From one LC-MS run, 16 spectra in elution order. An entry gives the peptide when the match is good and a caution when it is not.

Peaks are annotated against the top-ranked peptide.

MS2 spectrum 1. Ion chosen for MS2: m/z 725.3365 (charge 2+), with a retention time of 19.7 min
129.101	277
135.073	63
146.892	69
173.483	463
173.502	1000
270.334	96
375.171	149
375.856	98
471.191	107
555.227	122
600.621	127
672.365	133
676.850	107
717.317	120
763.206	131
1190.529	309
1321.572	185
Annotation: y8 672.365; y13 1190.529; y14 +M 1321.572; b3 +KMN(deam) 375.171; y1-H2O 129.101
ID: KMN(deam)DSNSSGAGGPVK - probable
Mods: deamidation on N3 | Calculated monoisotopic mass: 1448.6566 Da | Cleavages seen: 4 of 14 | Source protein: Ras-related protein Rab-8B (Rab8b, P61028) | Taxon: Mus musculus | Stretches of unproven order: D4-S7, S8-K15

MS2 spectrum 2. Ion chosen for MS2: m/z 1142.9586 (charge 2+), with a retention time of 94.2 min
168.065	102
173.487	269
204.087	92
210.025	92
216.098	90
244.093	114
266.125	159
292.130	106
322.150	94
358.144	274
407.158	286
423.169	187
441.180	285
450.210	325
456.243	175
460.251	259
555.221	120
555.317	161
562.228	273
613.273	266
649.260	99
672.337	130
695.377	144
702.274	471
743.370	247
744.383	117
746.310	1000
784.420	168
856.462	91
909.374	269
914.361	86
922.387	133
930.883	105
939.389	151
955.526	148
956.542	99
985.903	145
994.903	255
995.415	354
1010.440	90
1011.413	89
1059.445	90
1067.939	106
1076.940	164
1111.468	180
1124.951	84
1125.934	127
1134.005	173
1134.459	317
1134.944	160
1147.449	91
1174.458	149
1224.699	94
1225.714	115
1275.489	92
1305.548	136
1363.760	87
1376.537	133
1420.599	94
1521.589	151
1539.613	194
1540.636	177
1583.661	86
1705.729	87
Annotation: y4 562.228; y5 +S 649.260; y6 +P 746.310; y7 +Y 909.374; y8 +T 1010.440; y9 +T 1111.468; y11 +GH 1305.548; y12 +D 1420.599; y13 +Y 1583.661; b3 +C(pyrocam)LT 358.144; b6 +TNE 702.274; b10 1174.458; b11 +T 1275.489; b12 +T 1376.537; b13 +Y 1539.613; b16^2 +PSH 930.883; b17^2 +Q 994.903; y3-H2O 407.158; b4-H2O 441.180; b5-H2O 555.221; b13-H2O 1521.589; b17-H2O^2 985.903; b18-NH3^2 1067.939; prec-NH3^2 1134.459; TN internal 216.098; NE internal 244.093; HQ internal 266.125; QY internal 292.130; PSH internal 322.150; PSHQ internal 450.210; PSHQY internal 613.273
ID: C(pyrocam)LTTNEYDGHTTYPSHQYD - likely

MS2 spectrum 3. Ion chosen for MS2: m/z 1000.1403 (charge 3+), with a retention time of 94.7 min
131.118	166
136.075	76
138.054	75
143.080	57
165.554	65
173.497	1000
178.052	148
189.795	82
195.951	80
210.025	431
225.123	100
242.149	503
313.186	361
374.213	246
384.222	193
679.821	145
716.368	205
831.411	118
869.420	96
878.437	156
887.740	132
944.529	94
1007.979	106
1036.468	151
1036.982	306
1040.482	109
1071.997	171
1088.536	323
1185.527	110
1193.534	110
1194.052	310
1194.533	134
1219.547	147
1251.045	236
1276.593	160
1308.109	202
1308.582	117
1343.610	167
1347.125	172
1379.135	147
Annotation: y23^2 1308.109; y24^2 +A 1343.610; y25^2 +A 1379.135; b2 +LQ 242.149; b3 +A 313.186; b4 +A 384.222; y7-NH3 831.411; b2-NH3 225.123
ID: LQAAESLC(cam)SAQHSHVIESSDLSEETIR(cit) - possible or LQAAESLC(cam)SAQ(deam)HSHVIESSDLSEETIR - unlikely

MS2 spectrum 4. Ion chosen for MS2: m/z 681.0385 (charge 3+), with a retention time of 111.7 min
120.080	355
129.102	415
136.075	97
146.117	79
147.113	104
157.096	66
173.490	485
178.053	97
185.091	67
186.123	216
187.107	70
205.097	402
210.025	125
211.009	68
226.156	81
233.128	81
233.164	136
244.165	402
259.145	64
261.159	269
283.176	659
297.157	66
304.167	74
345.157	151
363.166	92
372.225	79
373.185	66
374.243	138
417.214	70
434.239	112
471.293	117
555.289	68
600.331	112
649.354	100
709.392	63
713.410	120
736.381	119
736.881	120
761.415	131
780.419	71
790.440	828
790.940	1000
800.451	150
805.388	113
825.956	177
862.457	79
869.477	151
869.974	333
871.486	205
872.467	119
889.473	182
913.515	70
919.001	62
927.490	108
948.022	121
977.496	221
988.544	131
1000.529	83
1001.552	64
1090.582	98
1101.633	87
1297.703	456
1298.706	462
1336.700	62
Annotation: y1 +K 147.113; y2 +P 244.165; y4 +GA 372.225; y5 +V 471.293; y6 +E 600.331; y7 +L 713.410; y8 +S 800.451; y9 +A 871.486; y10 +E 1000.529; y13 +PSL 1297.703; y13^2 649.354; y16^2 +PGK 790.440; y17^2 +A 825.956; y18^2 +S 869.477; y19^2 +V 919.001; b2 +FG 205.097; b3 +V 304.167; y1-H2O 129.102; y2-H2O 226.156; b4-H2O 373.185; PGK internal 283.176; Imm-F 120.080; y16^2 M+1 790.940; y13 M+1 1298.706
ID: FGVSAPGKPSLEASLEVGAPK - confident
Mods: none | Calculated monoisotopic mass: 2040.0892 Da | Cleavages seen: 14 of 20 | Source protein: AHNAK nucleoprotein 2 (Ahnak2, A0A7N9VR94) | Taxon: Mus musculus | Stretches of unproven order: F1-G2, P6-K8, P9-L11, G18-A19

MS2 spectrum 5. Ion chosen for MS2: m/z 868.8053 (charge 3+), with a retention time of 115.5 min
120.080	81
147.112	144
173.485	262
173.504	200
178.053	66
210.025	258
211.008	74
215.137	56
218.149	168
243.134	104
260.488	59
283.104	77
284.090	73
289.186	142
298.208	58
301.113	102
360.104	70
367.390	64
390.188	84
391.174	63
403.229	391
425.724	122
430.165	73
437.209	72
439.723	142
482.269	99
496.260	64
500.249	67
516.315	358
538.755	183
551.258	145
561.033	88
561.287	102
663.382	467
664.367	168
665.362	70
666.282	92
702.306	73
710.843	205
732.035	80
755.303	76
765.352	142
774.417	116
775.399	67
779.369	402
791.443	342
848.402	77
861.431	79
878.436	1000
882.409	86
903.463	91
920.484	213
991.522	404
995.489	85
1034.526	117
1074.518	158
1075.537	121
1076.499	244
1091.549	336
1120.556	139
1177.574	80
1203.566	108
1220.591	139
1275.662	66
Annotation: -
ID: no peptide assigned

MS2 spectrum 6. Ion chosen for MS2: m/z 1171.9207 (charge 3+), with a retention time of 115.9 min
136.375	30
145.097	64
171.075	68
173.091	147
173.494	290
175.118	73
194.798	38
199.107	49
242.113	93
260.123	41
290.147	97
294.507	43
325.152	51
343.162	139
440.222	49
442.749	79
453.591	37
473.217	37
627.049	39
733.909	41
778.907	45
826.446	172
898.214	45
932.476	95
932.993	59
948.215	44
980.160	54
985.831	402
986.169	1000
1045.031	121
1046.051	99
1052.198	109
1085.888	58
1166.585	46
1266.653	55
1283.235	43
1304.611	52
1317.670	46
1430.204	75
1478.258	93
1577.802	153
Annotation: y1 +R 175.118; y2 +D 290.147; y7^2 442.749; y15^2 826.446; y17^2 +PN(deam) 932.476; y19^2 +PQ 1045.031; b2 +TA 173.091; b3 +S 260.123; b3-H2O 242.113; b4-H2O 343.162; a2 145.097
ID: TASTPTPPQTGGSLEPQPN(deam)GESPQVAVIIRPDDR - probable
Mods: deamidation on N19 | Calculated monoisotopic mass: 3512.7383 Da | Cleavages seen: 8 of 33 | Source protein: Eukaryotic translation initiation factor 4 gamma 1 (Eif4g1, Q6NZJ6) | Taxon: Mus musculus | Stretches of unproven order: T1-A2, T4-E15, P16-Q17, P18-N19, G20-V27, I28-D32

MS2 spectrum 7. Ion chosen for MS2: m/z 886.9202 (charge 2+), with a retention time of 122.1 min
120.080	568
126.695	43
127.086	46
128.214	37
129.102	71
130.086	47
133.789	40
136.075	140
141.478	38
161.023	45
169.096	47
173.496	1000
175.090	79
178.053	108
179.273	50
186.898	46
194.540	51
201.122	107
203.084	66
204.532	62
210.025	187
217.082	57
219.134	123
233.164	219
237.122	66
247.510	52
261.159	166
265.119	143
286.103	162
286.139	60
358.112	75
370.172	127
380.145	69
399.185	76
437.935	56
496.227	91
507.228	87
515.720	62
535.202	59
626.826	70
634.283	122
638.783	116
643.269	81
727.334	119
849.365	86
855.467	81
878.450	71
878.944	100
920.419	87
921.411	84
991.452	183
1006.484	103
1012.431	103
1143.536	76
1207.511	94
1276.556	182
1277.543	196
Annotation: y2 +IS 219.134; b2 +YT 265.119; b6 634.283; b9 +SGA 849.365; b10 +A 920.419; b11 +A 991.452; b13 +SE 1207.511; y2-H2O 201.122; b14-H2O 1276.556; b14-NH3 1277.543; a2 237.122; TPS internal 286.139; PSGQ internal 370.172; Imm-F 120.080; Imm-Y 136.075
ID: YTPSGQSGAAASESLFIS - probable
Mods: none | Calculated monoisotopic mass: 1771.8265 Da | Cleavages seen: 7 of 17 | Source protein: Fructose-bisphosphate aldolase A (Aldoa, P05064) | Taxon: Mus musculus | Stretches of unproven order: Y1-T2, P3-Q6, S7-A9, S12-E13, S14-F16, I17-S18

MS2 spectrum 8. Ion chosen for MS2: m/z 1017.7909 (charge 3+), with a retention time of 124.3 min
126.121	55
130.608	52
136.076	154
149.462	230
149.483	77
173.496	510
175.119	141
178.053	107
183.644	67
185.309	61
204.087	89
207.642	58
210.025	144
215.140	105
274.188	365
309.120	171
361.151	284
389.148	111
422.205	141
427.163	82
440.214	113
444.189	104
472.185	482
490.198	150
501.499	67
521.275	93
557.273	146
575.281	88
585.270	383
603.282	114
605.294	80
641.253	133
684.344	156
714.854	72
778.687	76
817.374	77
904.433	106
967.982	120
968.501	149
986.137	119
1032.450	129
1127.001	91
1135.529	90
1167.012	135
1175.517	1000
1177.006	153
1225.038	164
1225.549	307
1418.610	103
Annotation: y1 +R 175.119; y2 +V 274.188; y5 +TDD 605.294; y19^2 1127.001; y20^2 +P 1175.517; y21^2 +V 1225.038; b4 389.148; b5 +T 490.198; b6 +I 603.282; y17-NH3^2 1032.450; y20-NH3^2 1167.012; b5-H2O 472.185; b6-H2O 585.270; b7-H2O 684.344; b21-NH3^2 1135.529; a4 361.151; a6 575.281; TI internal 215.140; Imm-Y 136.076; y21^2 M+1 1225.549
ID: YD(-h2o)GATIVPGDQGADYQHFIQQC(cam)TDDVR - unlikely or YDGAT(-h2o)IVPGDQGADYQHFIQQC(cam)TDDVR - unlikely

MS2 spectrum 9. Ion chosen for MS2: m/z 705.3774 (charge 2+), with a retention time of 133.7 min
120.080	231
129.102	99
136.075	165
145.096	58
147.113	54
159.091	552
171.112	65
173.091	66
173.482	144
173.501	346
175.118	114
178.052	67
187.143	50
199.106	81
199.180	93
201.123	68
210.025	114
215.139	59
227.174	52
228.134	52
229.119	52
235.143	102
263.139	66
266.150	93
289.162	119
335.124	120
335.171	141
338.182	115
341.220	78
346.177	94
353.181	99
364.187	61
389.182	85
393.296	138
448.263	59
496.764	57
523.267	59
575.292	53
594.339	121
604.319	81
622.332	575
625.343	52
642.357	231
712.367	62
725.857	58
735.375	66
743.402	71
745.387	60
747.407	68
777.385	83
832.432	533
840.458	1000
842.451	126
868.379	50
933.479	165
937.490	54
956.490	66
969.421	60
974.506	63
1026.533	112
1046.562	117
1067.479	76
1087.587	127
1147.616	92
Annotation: y1 +R 175.118; y2 +N 289.162; y6 735.375; y7 +P 832.432; y8 +T 933.479; y9 +L 1046.562; y10 +T 1147.616; b2 +VY 263.139; b3 +T 364.187; b3-H2O 346.177; a2 235.143; Imm-F 120.080; Imm-Y 136.075
ID: VYTLTPFLAN(deam)NR - likely or VYTLTPFLANN(deam)R - unlikely
Source protein: Beta-arrestin-1 (Arrb1, Q8BWG8) | Taxon: Mus musculus

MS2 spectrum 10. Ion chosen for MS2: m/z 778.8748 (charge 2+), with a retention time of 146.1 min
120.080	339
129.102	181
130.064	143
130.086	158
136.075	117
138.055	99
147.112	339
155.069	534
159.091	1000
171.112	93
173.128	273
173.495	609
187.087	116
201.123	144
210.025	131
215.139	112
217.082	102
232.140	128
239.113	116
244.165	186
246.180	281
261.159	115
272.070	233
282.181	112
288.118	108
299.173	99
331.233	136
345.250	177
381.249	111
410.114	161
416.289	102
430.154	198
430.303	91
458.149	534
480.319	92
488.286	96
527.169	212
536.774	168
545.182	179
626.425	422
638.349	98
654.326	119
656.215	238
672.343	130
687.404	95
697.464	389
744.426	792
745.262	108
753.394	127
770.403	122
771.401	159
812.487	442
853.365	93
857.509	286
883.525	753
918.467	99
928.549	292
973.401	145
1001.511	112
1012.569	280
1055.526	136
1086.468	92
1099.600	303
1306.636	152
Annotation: y1 +K 147.112; y2 +V 246.180; y3 +V 345.250; y4 +A 416.289; y6 +PL 626.425; y7 +A 697.464; y8 +D 812.487; y9 +A 883.525; y10 +E 1012.569; y11 +S 1099.600; b2 +C(cam)Q(-nh3) 272.070; b3 +W 458.149; b4 +S 545.182; b6 +EA 745.262; y1-H2O 129.102; y1-NH3 130.086; b4-H2O 527.169; b5-H2O 656.215; a3 430.154; AV internal 171.112; SE internal 217.082; APL internal 282.181; SEA internal 288.118; PLAV internal 381.249; PLAVV internal 480.319; Imm-W 159.091
ID: C(cam)Q(-nh3)WSEADAPLAVVK - likely

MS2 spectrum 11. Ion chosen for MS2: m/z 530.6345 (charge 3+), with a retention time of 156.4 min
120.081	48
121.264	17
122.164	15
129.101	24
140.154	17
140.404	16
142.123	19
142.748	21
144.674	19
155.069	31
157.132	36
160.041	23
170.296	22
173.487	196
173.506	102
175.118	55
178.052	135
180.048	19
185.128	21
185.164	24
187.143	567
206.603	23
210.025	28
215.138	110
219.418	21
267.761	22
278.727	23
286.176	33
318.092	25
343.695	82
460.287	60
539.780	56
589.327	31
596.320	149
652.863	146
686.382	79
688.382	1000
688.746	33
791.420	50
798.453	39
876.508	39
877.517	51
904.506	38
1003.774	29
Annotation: y1 +R 175.118; y4 +ALT 460.287; y5 +E 589.327; y6 +P 686.382; y6^2 343.695; y10^2 539.780; y11^2 +I 596.320; y12^2 +I 652.863; y13^2 +A 688.382; b2 +TI 215.138; b3 +A 286.176; b8 791.420; b9 +I 904.506; a2 187.143; IA-CO internal 157.132; IA internal 185.128
ID: TIAIIAEGIPEALTR + a sodium ion in place of a proton (+21.982 Da) (site open) - probable
Source protein: ATP-citrate synthase (Acly, Q91V92) | Taxon: Mus musculus

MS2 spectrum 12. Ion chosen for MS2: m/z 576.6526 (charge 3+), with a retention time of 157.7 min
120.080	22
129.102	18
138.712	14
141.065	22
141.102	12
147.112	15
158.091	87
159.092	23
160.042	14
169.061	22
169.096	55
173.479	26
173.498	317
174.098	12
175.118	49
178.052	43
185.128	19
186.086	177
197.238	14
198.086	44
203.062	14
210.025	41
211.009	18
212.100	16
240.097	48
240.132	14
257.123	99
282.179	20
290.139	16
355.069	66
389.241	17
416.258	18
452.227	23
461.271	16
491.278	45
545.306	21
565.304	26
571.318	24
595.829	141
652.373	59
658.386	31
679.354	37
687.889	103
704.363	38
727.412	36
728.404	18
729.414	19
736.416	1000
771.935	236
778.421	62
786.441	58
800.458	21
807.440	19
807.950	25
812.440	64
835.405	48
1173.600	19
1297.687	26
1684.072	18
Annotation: -
ID: not identified

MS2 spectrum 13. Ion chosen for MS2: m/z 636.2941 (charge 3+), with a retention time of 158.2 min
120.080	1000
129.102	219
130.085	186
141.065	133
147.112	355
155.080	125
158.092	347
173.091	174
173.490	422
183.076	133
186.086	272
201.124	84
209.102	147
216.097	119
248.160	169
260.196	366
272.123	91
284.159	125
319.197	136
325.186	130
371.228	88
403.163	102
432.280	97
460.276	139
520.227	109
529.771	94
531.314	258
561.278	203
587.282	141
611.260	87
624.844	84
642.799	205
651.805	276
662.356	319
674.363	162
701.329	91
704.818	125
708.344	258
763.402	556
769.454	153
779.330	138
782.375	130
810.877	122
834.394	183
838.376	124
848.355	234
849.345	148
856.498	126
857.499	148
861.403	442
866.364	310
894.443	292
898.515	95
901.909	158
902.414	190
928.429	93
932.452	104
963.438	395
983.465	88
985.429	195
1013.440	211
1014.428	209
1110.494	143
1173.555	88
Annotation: y1 +K 147.112; y2 +I 260.196; y4 +AE 460.276; y5 +A 531.314; y6 +M 662.356; y7 +T 763.402; y8 +M 894.443; y14^2 810.877; y15^2 +T 861.403; b2 +NA 186.086; b7 779.330; b8 +S 866.364; b9 +F 1013.440; y1-H2O 129.102; y1-NH3 130.085; y3-H2O 371.228; b8-H2O 848.355; b8-NH3 849.345; a2 158.092; a9 985.429; AT-H2O internal 155.080; AT internal 173.091; TN internal 216.097; AAE internal 272.123; MAAE internal 403.163; Imm-F 120.080
ID: NATNVEQSFMTMAAEIK with a sodium ion in place of a proton (+21.982 Da) (unlocalised) - probable
Source protein: Ras-related protein Rab-1A (Rab1a, P62821) | Taxon: Mus musculus

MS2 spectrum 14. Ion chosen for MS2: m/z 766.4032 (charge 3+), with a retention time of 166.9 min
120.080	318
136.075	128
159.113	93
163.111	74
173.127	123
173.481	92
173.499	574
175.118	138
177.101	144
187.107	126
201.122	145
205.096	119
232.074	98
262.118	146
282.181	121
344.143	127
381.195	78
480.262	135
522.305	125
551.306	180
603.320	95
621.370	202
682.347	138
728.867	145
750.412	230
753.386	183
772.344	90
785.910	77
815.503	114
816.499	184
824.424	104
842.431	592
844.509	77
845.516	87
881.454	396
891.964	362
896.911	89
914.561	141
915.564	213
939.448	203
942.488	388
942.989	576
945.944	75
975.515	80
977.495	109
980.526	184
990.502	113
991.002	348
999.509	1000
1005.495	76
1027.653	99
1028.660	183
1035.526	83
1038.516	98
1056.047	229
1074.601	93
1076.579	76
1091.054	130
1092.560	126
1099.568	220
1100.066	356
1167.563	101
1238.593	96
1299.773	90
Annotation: -
ID: unknown

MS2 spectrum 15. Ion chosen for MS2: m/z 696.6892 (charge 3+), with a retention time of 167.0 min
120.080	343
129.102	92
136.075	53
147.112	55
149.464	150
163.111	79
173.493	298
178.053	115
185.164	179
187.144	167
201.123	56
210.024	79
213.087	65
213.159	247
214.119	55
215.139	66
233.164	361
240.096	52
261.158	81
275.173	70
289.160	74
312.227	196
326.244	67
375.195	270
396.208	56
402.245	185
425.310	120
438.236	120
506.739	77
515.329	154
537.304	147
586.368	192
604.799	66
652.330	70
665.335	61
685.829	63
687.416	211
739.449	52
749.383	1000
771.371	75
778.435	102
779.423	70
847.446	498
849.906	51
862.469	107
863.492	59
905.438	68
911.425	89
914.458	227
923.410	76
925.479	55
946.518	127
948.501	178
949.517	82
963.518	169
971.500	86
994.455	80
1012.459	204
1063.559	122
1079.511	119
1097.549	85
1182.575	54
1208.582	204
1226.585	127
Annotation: y1 +K 147.112; y3 +GA 275.173; y4 +Y 438.236; y5 +V 537.304; y6 +D 652.330; y7 +P 749.383; y7^2 375.195; y8 +I 862.469; y9 +T 963.518; y16^2 914.458; b2 +FL 261.158; b7 911.425; b8 +T 1012.459; b10 +IT 1226.585; y1-H2O 129.102; y2-NH3 201.123; y16-H2O^2 905.438; b8-H2O 994.455; b10-H2O 1208.582; a2 233.164; TI-CO internal 187.144; PD internal 213.087; TI internal 215.139; Imm-F 120.080; Imm-Y 136.075
ID: FLEQELETITIPDVYGAK, carrying a sodium ion in place of a proton (+21.982 Da) at an undetermined site - probable
Source protein: Phospholipid transfer protein (Pltp, P55065) | Taxon: Mus musculus

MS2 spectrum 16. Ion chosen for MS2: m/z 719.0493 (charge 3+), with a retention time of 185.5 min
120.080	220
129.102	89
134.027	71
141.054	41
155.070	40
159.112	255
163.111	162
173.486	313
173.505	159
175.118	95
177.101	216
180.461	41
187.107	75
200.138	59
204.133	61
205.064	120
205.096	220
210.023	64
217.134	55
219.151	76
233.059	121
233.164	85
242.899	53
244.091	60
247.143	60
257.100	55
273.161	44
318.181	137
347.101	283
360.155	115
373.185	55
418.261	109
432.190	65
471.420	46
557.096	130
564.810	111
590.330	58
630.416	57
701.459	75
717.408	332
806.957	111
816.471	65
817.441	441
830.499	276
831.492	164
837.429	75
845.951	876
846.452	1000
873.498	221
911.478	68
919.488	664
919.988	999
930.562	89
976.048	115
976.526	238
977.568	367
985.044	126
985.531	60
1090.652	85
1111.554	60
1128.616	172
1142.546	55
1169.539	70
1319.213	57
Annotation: y1 +R 175.118; y6 717.408; y7 +V 816.471; y8 +G 873.498; y15^2 817.441; y16^2 +G 845.951; y17^2 +F 919.488; b2 +GF 205.096; b3 +L 318.181; b11 1169.539; y16-NH3^2 837.429; a2 177.101; Imm-F 120.080; y16^2 M+1 846.452; y17^2 M+1 919.988
ID: GFLFGPSLAQELGVGC(cam)VLIR with a sodium ion in place of a proton (+21.982 Da) (unlocalised) - possible

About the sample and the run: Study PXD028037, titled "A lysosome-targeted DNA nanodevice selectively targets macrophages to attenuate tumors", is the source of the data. The sample was sourced from Mus musculus. The study asks why tumor-associated macrophages cross-present antigens poorly, linking this to hyperactive lysosomal cysteine protease activity, and tests a lysosome-targeted DNA nanodevice (E64-DNA) that inhibits these proteases in mouse tumor models. Proteomics compared whole-cell lysates of M1 and M2 bone marrow-derived macrophages and sorted M1-like and M2-like tumor-associated macrophages. The enzyme used for digestion was trypsin. These are HCD spectra acquired on Orbitrap Fusion Lumos.